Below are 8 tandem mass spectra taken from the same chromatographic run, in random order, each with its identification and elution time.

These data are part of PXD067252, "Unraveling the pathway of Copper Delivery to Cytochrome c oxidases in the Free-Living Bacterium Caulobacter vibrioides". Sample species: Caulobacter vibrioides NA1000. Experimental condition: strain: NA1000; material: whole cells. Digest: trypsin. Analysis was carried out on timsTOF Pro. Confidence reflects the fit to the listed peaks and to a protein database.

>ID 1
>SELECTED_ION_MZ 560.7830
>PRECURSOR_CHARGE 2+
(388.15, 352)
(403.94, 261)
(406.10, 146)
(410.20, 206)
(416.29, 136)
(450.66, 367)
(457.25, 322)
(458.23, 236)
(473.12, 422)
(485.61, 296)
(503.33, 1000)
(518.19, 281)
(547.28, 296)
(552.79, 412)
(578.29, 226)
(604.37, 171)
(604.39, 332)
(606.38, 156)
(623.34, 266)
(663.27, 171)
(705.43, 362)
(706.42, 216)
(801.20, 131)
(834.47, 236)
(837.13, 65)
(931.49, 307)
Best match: GDNETTSLKR
Chance of being right: 99%
Annotation: {"y4": 503.33, "y6": 705.43, "y8-NH3": 931.49, "y7": 834.47, "y5": 604.37, "y3": 416.29}
Elution time: 12.7 minutes

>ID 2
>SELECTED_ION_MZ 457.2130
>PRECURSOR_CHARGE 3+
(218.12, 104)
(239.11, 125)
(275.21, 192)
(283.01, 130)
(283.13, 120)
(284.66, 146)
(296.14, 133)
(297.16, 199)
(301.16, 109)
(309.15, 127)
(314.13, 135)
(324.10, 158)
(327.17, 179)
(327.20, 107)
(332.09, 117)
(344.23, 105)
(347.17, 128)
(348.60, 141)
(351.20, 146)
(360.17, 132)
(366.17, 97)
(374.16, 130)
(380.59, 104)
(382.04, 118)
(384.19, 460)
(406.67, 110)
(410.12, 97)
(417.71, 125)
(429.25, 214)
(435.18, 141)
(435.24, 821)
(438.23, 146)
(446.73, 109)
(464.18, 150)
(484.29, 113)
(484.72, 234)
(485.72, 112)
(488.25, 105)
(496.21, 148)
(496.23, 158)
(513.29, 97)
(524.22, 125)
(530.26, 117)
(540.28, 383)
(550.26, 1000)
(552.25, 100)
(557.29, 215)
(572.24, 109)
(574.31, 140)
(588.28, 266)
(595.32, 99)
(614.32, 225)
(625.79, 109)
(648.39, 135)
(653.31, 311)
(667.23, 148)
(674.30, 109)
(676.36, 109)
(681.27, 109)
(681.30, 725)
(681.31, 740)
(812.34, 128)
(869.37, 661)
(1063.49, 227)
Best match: EKSGVGMMDC(cam)KK
Chance of being right: 99%
Annotation: {"y4": 550.26, "y3": 435.24, "y5": 681.31, "y7": 869.37, "b4-H2O": 384.19, "b6-H2O": 540.28, "y8 2+": 484.72, "y2": 275.21, "b3-H2O": 327.17, "y7 2+": 435.18, "y6": 812.34, "y6 2+": 406.67, "y3 2+": 218.12}
Elution time: 14.3 minutes

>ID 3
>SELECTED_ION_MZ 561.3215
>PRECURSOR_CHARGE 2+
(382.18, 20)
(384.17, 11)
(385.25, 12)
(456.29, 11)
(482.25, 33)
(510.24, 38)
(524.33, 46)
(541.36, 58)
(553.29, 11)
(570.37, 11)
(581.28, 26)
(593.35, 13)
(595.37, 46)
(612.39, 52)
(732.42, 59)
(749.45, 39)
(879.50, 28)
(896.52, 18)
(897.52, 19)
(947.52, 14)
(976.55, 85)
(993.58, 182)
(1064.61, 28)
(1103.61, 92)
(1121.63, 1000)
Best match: GAPFHAPLRR
Chance of being right: 99%
Annotation: {"prec": 1121.63, "y8": 993.58, "y8-NH3": 976.55, "y6-NH3": 732.42, "y4": 541.36, "y5": 612.39, "y4-NH3": 524.33, "y5-NH3": 595.37, "y6": 749.45, "b5": 510.24, "y9": 1064.61, "y7-NH3": 879.50, "b6": 581.28, "int. PFH": 382.18, "y7 13C": 897.52, "y7": 896.52, "b9": 947.52, "a6": 553.29}
Elution time: 20.5 minutes

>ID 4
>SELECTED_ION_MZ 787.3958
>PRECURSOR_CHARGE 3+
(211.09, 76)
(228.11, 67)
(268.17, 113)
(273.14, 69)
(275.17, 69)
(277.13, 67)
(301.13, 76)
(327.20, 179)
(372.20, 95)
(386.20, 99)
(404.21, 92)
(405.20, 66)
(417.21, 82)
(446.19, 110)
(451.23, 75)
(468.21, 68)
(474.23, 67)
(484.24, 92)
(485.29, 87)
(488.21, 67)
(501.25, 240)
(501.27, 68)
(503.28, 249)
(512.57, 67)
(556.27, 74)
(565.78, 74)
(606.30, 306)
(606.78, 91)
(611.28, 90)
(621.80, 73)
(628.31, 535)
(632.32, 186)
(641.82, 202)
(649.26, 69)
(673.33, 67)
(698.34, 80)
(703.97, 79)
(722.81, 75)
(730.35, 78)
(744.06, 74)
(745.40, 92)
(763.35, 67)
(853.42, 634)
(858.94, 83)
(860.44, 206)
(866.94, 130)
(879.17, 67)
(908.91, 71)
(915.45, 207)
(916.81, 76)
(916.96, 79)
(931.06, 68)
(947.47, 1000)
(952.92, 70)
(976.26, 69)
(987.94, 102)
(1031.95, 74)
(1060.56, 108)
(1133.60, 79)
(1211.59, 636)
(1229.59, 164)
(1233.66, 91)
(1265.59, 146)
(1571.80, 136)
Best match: LVNWDPQFQTAISDLEVEQK
Chance of being right: 99%
Annotation: {"y8": 947.47, "b10-H2O": 1211.59, "b7": 853.42, "b5": 628.31, "y4": 503.28, "int. PQFQ": 501.25, "y16-H2O 2+": 915.45, "y7": 860.44, "y5": 632.32, "b3": 327.20, "b10": 1229.59, "y15 2+": 866.94, "y9": 1060.56, "y3-H2O": 386.20, "y3": 404.21, "y6": 745.40, "b5-NH3": 611.28, "int. NW": 301.13, "y2": 275.17, "y8 2+": 474.23, "int. DPQF": 488.21, "int. PQFQTA": 673.33}
Elution time: 44.9 minutes

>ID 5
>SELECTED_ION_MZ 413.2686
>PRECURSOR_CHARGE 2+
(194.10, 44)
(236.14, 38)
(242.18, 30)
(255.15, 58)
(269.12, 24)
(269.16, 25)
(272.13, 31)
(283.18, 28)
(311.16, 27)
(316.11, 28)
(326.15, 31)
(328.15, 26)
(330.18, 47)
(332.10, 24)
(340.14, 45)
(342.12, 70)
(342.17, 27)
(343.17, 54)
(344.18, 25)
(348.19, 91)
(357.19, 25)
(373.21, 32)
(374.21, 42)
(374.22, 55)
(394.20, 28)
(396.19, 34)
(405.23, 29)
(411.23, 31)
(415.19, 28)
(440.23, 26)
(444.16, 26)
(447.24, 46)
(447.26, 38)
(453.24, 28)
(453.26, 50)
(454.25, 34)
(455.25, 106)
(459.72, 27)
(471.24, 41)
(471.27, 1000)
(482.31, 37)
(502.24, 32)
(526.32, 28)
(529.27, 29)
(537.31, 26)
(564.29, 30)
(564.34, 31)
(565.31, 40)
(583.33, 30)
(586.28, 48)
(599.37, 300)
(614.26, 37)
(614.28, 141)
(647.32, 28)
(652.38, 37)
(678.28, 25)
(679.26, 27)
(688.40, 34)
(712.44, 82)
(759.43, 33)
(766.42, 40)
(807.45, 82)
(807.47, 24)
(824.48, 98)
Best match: ILKPGAAR
Chance of being right: 99%
Annotation: {"y5": 471.27, "y6": 599.37, "y4": 374.22, "y5 2+": 236.14, "y5-NH3": 454.25, "int. KPG": 283.18, "y4-NH3": 357.19}
Elution time: 14.3 minutes

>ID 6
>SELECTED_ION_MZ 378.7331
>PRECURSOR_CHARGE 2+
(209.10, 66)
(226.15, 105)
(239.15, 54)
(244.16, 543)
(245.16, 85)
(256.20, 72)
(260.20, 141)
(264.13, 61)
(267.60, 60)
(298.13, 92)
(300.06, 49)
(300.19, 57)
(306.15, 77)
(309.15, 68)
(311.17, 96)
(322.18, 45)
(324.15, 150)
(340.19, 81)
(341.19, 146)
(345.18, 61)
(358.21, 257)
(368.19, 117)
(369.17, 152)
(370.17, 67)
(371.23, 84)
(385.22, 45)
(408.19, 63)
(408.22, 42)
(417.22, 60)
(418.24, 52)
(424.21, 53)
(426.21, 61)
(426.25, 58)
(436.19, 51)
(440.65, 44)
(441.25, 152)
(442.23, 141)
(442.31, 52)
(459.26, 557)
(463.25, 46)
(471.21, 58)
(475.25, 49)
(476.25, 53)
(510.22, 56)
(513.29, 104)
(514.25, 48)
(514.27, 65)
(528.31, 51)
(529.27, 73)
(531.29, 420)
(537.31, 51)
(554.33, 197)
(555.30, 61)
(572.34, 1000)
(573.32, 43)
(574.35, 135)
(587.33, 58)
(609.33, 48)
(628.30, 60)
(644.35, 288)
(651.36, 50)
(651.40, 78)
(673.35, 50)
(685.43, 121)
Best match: ALLTNPK
Chance of being right: 99%
Annotation: {"y5": 572.34, "y4": 459.26, "y2": 244.16, "y3": 358.21, "y5-H2O": 554.33, "y4-H2O": 441.25, "y3-NH3": 341.19, "y4-NH3": 442.23, "y6": 685.43, "y2-H2O": 226.15, "y5-NH3": 555.30}
Elution time: 21.1 minutes

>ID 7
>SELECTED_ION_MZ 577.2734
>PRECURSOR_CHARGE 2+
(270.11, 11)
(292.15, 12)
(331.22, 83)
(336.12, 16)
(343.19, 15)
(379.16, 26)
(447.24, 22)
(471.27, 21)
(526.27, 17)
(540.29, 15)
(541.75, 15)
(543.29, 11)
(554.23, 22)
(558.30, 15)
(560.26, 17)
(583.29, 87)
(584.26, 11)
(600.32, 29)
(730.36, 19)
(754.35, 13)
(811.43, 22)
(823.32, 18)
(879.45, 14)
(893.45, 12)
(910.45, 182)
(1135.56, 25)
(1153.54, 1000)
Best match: AGDYFGPDRR
Chance of being right: 99%
Annotation: {"prec": 1153.54, "y7": 910.45, "y5-NH3": 583.29, "y2": 331.22, "y5": 600.32, "b5": 554.23, "y6-NH3": 730.36, "b8": 823.32, "y4-NH3": 526.27, "int. GDY": 336.12, "y9 2+": 541.75, "y5-NH3 2+": 292.15, "y4": 543.29, "int. GPD": 270.11}
Elution time: 19.6 minutes

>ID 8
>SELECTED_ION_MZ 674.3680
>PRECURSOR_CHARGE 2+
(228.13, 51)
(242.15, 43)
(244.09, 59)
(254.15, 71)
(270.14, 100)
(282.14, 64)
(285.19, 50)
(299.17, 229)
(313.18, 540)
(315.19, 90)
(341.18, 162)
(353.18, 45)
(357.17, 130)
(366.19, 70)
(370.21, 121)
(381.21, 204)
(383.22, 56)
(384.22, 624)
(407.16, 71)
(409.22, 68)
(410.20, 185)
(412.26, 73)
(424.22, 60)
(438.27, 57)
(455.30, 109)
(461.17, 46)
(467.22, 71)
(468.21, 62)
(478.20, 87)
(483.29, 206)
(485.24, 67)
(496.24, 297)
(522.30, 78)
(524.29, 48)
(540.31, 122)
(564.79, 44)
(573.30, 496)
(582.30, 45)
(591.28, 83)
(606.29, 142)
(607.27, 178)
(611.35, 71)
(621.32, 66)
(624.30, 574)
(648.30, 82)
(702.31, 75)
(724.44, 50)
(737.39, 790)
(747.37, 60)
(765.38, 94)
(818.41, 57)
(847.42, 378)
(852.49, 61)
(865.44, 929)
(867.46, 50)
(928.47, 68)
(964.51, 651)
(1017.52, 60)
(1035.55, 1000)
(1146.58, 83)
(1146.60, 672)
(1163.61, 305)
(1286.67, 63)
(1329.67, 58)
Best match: AIQAVQLQDYAK
Chance of being right: 99%
Annotation: {"y9": 1035.55, "y7": 865.44, "y6": 737.39, "y8": 964.51, "b4": 384.22, "y5": 624.30, "b3": 313.18, "y10-H2O 2+": 573.30, "y7-H2O": 847.42, "y10": 1163.61, "y4": 496.24, "int. QAV": 299.17, "b5": 483.29, "y3": 381.21, "y5-NH3": 607.27, "y5-H2O": 606.29, "int. LQD": 357.17, "int. QLQ": 370.21, "a5": 455.30, "y10-NH3": 1146.58, "int. IQAV": 412.26, "b6": 611.35, "int. QDY": 407.16, "int. QLQD": 485.24, "b8": 852.49, "y7-H2O 2+": 424.22, "y9-H2O": 1017.52, "int. QD": 244.09, "int. VQ": 228.13, "b7": 724.44, "a3": 285.19, "y10 2+": 582.30, "int. IQ": 242.15}
Elution time: 32.6 minutes